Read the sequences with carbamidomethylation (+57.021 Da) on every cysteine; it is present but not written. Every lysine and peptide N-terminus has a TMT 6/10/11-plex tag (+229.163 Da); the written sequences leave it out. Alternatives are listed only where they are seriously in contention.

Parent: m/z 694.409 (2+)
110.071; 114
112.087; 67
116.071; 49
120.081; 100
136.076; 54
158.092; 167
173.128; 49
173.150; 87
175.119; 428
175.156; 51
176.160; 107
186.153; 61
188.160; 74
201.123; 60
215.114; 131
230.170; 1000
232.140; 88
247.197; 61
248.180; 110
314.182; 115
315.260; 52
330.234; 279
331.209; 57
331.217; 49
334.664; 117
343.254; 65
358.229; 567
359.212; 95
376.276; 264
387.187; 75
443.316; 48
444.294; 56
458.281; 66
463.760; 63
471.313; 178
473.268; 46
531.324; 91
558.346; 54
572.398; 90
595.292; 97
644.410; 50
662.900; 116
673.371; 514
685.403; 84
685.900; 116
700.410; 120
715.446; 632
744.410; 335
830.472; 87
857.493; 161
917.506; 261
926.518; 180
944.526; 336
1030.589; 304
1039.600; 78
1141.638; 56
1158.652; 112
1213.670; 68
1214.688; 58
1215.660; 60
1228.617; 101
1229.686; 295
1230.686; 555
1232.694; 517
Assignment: QLSDAISIVGR
Estimated confidence: confident, 99%
PTMs: only the fixed ones | Formula: C57[13C]4H107N16[15N]O19 | Intensity explained: 63% | Bond coverage: 10 of 10 | Protein's organism: Rattus norvegicus | Precursor neutral mass: 1386.803 Da
Fragment matches: 230.170 = intact tag; 715.446 = y7; 358.229 = b1; 673.371 = b4; 175.119 = y1; 944.526 = b7; 744.410 = b5; 1030.589 = y10; 330.234 = a1; 917.506 = y9; 926.518 = b7-18; 471.313 = b2; 158.092 = y1-17; 857.493 = b6; 215.114 = y2-17; 685.900 = p-17^2+; 314.182 = y3-17; 531.324 = y5; 232.140 = y2; 830.472 = y8; 685.403 = p-18^2+; 1039.600 = b8-18; 387.187 = int LSDA; 112.087 = imm(R-17); 201.123 = int LS; 331.209 = y3; 444.294 = y4; 558.346 = b3; 644.410 = y6; 173.128 = int LS-28; 443.316 = a2

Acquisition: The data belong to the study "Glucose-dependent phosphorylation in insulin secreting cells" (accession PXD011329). The sample analysed here came from Rattus norvegicus. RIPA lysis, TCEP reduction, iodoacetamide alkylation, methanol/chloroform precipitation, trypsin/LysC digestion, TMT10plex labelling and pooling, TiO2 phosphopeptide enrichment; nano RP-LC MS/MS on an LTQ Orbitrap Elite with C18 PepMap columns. Sample details: strain: INS-1E; material: cell lysate; medium: Krebs-Ringer bicarbonate HEPES buffer; multiplexed conditions: high glucose 16.7 mM and low glucose 2.5 mM at 5, 30 and 60 min. The protein sample was treated with trypsin for digestion. MS/MS acquired on LTQ Orbitrap Elite.